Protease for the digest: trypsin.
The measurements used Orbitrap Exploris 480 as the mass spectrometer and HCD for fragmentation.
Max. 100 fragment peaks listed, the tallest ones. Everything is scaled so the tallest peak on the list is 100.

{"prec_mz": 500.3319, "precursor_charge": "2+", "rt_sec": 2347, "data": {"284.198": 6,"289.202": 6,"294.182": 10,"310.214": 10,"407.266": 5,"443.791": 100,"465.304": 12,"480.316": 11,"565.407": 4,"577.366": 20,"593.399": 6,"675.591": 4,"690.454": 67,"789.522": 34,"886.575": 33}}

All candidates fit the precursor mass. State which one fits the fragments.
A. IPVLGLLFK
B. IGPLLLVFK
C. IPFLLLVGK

A
Ion types: b and y; matched: 10 for A, 4 for B and 3 for C.

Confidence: 0.99
Ion assignments: 294.182 (y2), 407.266 (y3), 577.366 (y5), 690.454 (y6), 789.522 (y7), 886.575 (y8), 443.791 (y8++), 310.214 (b3), 480.316 (b5), 593.399 (b6), 565.407 (a6), 284.198 (internal LGL)